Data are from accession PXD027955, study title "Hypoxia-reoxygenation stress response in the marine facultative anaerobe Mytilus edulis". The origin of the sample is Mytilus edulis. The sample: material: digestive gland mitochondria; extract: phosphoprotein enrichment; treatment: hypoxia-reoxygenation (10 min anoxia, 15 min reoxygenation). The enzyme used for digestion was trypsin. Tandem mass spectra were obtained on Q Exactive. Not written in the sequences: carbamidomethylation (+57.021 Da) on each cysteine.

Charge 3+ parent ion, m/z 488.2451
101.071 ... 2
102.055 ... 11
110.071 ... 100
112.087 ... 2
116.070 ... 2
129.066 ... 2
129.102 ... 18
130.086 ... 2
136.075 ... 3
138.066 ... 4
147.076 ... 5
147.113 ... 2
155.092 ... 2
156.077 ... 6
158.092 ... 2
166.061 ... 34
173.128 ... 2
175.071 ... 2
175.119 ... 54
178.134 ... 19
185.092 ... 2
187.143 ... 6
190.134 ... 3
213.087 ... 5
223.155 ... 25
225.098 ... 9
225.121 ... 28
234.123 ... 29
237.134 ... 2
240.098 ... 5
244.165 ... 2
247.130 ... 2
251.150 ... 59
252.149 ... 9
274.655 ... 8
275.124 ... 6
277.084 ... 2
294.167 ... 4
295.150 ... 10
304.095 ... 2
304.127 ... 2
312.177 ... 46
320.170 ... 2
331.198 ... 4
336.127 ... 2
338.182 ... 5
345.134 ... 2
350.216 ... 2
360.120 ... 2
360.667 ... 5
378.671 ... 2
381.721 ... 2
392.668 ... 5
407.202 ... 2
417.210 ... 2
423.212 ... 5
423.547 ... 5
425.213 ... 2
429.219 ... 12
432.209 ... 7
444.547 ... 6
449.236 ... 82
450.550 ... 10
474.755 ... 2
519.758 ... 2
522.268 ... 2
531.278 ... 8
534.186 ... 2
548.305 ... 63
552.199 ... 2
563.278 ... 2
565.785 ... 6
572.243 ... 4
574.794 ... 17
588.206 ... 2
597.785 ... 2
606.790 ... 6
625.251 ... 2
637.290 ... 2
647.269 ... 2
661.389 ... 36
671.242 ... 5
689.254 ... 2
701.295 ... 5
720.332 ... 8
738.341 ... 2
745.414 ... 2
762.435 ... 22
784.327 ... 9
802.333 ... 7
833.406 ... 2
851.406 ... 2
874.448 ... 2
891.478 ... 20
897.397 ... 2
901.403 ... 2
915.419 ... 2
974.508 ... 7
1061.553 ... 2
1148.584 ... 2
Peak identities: 102.055 E immonium | 110.071 H immonium | 112.087 R-NH3 immonium | 147.076 int. SS-CO | 158.092 y1-NH3 | 175.071 int. SS | 175.119 y1 | 223.155 a2 | 225.098 int. HS | 225.121 y3++ | 237.134 int. VH | 247.130 int. HH-CO | 251.150 b2 | 274.655 y4++ | 275.124 int. HH | 277.084 int. M(+15.99)E | 294.167 y2-H2O | 295.150 y2-NH3 | 312.177 y2 | 320.170 b3-H2O | 331.198 y5++ | 338.182 b3 | 350.216 int. LVH | 381.721 y6++ | 392.668 b7-H2O++ | 407.202 b4-H2O | 425.213 b4 | 432.209 y3-NH3 | 449.236 y3 | 450.550 y11+++ | 519.758 y8++ | 531.278 y4-NH3 | 548.305 y4 | 563.278 y9++ | 572.243 b5 | 574.794 y10-CH4SO++ | 597.785 y10-H2O++ | 606.790 y10++ | 637.290 b6-CH4SO | 661.389 y5 | 701.295 b6 | 738.341 b7-CH4SO | 745.414 y6-NH3 | 762.435 y6 | 784.327 b7-H2O | 802.333 b7 | 874.448 y7-NH3 | 891.478 y7 | 915.419 b8 | 974.508 y8-CH4SO | 1061.553 y9-CH4SO | 1148.584 y10-CH4SO
Proposed sequence: LHSSM(+15.99)ETLVHHR, probability 0.99
Modifications: oxidation on M5 | Calculated mass: 1461.7147 Da | Matched intensity: 74% | Bonds covered: 11 of 11 | Precursor neutral mass: 1461.713 Da